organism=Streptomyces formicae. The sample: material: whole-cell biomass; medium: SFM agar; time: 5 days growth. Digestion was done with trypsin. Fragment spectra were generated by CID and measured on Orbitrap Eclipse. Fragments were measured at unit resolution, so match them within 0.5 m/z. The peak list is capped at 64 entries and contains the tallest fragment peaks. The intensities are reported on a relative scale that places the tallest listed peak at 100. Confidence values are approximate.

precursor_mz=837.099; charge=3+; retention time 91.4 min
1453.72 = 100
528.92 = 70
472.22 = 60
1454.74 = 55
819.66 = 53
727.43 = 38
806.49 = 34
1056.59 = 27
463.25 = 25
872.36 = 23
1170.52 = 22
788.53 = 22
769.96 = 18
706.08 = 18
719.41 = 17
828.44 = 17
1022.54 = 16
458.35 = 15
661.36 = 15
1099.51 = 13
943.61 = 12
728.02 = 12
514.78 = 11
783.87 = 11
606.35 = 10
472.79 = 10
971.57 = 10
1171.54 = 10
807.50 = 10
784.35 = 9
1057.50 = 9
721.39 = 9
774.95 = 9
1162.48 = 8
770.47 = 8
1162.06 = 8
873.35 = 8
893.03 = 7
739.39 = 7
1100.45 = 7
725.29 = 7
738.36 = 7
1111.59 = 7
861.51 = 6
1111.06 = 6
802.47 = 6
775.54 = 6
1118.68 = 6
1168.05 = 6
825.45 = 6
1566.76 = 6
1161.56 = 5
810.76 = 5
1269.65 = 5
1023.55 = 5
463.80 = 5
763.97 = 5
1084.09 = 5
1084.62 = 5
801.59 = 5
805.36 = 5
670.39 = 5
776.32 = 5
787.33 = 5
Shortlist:
1. (+304.21)-TAELSHLPSVAQVFC(+57.02)FENR | confident, 99%
PTMs: a TMTpro tag on the N-terminus and carbamidomethylation on C15; Elemental formula: C105[13C]7H174N28[15N]2O33S; Monoisotopic mass: 2508.2756 Da; Share of listed intensity explained: 74%; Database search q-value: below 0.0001; Organism: Streptomyces formicae; Observed mass: 2508.275 Da; Order not fixed by the main ion series: T1-E3, P8-S9, C15-E17
Peak labels: b6++ at 472.22; b7++ at 528.92; b3 at 606.35; b10-H2O++ at 661.36; b11++ at 706.08; b4 at 719.41; y5 at 725.29; y12++ at 727.43; b12++ at 769.96; y13-H2O++ at 774.95; y13++ at 783.87; b5-H2O at 788.53; b5 at 806.49; b5 iso1 at 807.50; b13++ at 819.66; y6 at 872.36; y6 iso1 at 873.35; b14++ at 893.03; b6 or y16-H2O++ at 943.61; y7 at 971.57; b7 at 1056.59; b7 iso1 at 1057.50; y8 at 1099.51; y8 iso1 at 1100.45; b17++ at 1111.06; b18++ at 1168.05; y9 at 1170.52; y9 iso1 at 1171.54; y10 at 1269.65; y12 at 1453.72; y12 iso1 at 1454.74; y13 at 1566.76